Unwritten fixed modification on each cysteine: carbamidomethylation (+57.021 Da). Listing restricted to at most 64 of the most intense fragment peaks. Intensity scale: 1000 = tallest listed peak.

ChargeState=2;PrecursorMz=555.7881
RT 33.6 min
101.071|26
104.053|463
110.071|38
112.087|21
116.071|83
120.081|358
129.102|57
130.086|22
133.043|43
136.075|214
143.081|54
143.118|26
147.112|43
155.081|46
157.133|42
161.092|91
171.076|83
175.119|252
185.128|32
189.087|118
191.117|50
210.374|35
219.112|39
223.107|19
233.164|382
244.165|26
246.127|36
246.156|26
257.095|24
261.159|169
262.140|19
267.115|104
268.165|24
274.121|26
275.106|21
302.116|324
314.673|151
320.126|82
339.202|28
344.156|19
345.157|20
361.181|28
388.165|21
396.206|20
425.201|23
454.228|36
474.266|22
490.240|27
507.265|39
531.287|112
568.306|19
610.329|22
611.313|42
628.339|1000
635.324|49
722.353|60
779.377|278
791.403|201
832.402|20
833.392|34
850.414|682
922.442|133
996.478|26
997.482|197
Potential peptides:
1. IFAGSQNFAR, 0.99
Monoisotopic mass: 1109.5618 Da; Precursor error: -0.1 ppm; Bonds covered: 8 of 9; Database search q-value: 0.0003; Observed mass: 1109.562 Da
Identified fragments:
ion	m/z
immonium Q	101.071
immonium R-NH3	112.087
immonium F	120.081
y1	175.119
a2	233.164
y2	246.156
b2	261.159
internal AGSQ	344.156
y4-NH3	490.240
y4	507.265
y5	635.324
y6	722.353
y7	779.377
y8-H2O	832.402
y8-NH3	833.392
y8	850.414
y9	997.482

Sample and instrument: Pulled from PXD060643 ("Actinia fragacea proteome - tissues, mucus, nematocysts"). Derived from Actinia fragacea. Sample details: material: nematocysts; extract: SDT buffer protein extract, trypsin digest. The sample was digested using trypsin. The instrument used was Q Exactive HF.